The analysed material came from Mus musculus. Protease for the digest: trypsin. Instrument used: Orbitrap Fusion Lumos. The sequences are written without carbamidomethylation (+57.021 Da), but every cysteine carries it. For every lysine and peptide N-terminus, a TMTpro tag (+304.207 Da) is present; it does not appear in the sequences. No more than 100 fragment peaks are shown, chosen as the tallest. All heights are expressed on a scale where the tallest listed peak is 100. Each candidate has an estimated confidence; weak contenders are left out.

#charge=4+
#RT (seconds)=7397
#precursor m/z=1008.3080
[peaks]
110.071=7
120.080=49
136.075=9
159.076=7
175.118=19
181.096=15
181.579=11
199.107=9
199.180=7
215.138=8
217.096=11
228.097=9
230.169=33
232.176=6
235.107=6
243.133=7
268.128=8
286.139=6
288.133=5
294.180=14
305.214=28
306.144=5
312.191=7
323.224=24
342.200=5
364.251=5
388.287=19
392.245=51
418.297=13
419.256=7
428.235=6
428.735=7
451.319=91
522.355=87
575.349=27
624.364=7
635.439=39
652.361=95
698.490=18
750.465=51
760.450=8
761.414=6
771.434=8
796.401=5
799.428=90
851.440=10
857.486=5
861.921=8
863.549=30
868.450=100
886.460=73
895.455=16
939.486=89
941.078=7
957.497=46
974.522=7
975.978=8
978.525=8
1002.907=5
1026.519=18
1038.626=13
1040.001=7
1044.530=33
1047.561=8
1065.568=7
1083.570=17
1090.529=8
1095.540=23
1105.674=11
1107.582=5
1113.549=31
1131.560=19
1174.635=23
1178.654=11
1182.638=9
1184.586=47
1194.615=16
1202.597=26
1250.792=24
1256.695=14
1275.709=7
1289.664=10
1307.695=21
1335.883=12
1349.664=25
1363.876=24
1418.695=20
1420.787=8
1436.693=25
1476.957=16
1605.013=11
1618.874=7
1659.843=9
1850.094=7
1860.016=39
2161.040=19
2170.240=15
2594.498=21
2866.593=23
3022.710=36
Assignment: SPYFSASSAFSPTILSSDKETIEIIDLAK
How sure: confident
Mods: only the fixed ones
Elemental formula: C165[13C]21H296N34[15N]6O57
Calculated monoisotopic mass: 4029.2020 Da
Precursor mass error: +0.2 ppm
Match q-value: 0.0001
Protein match: Kinesin-like protein KIF21A (Kif21a, Q9QXL2)
Species: Mus musculus
Observed mass: 4029.203 Da
Stretches of unproven order: P2-Y3, P12-L15, S16-D18, K19-I22, E23-I24
Interpreted peaks: b5-H2O at 868.450, b3 at 652.361, y1 at 451.319, b4 at 799.428, b6-H2O at 939.486, y2 at 522.355, b5 at 886.460, y4 at 750.465, b1 at 392.245, Imm-F at 120.080, b9-H2O at 1184.586, b6 at 957.497, y3 at 635.439, b7 at 1044.530, b8-H2O at 1113.549, y5 at 863.549, cleaved tag at 305.214, b9 at 1202.597, b10 at 1349.664, b11 at 1436.693, y18 at 2594.498, b11-H2O at 1418.695, b8 at 1131.560, b7-H2O at 1026.519, int. PT-H2O at 181.096, y14 at 2170.240, int. PTI-H2O at 294.180, int. FS-H2O at 217.096, y7 at 1105.674, int. PT at 199.107, Imm-Y at 136.075, a4 at 771.434, int. TI at 215.138, int. SPT-H2O at 268.128, a3 at 624.364, int. PTI at 312.191, int. SA at 159.076, int. IE at 243.133, y11²⁺ at 941.078, int. FS at 235.107, int. SPT at 286.139, int. FSA-H2O at 288.133, a1 at 364.251, int. IID at 342.200, int. FSA at 306.144